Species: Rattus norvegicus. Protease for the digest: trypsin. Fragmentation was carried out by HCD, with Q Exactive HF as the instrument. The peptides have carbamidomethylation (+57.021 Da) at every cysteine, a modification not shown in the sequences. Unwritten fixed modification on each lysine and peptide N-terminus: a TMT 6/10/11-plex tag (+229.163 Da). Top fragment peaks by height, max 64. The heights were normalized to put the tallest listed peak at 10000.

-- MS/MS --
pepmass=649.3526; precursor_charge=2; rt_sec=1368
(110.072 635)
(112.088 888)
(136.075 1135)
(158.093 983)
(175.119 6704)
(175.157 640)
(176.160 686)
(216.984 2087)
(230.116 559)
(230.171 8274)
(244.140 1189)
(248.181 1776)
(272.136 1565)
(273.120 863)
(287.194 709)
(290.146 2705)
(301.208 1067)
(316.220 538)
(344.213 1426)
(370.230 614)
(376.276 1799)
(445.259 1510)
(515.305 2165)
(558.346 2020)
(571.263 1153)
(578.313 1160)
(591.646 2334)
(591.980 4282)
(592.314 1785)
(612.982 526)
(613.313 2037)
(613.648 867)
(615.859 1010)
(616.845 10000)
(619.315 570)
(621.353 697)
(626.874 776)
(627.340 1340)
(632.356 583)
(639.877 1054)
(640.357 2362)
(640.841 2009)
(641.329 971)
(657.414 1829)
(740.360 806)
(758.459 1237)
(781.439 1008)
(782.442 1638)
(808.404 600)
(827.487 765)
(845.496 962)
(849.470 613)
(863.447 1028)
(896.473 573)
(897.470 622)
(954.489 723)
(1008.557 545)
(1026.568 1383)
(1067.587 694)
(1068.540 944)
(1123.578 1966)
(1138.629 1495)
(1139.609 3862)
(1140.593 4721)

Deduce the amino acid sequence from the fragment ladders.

Charge 2+ and m/z 649.3526 put the neutral mass of the precursor at 1296.691 Da.

y series from the C-terminal end, starting value H2O + H+ (19.018):
y1 175.119: +156.101 = R
y2 290.146: +115.027 = maybe D
y ion 740.360: +450.214 = residues not identified by this step
y ion 954.489: +214.129 = possibly L/I + T (order not shown)
Taking the last y ion from MH+ leaves 343.21 = N with the terminal +229.16

The b ions, taken from the N-terminus, build up from a proton (1.007):
b1 344.213: +343.206 = N with the terminal +229.16
b2 445.259: +101.046 = T
b3 558.346: +113.087 = L/I
b4 657.414: +99.068 = V
b5 758.459: +101.045 = T
b6 845.496: +87.037 = S
b7 1008.557: +163.061 = Y
b8 1123.578: +115.021 = maybe D
Last b -> MH+ - H2O (whole peptide): 156.11 = R

These steps get as far as NTLVTSY<115.021>R, leaving the gaps open. Any L could be I.

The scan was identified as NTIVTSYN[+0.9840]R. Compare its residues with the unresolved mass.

115.021 Da is N[+0.9840], whose residues add up to 115.027.
Whole peptide: calculated 1296.688 Da, measured 1296.691.

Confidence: 0.99
Peak assignments:
ion	m/z
cleaved tag	230.171
y1	175.119
y2	290.146
b3	558.346
parent-NH3++	640.841
b8	1123.578
b4	657.414
y2-H2O	272.136
b2	445.259
b1	344.213
b5	758.459
imm. Y	136.075
y1-NH3	158.093
b6	845.496
imm. R-NH3	112.088
y2-NH3	273.120
y6	740.360
b6-H2O	827.487
y8	954.489
b7	1008.557
a1	316.220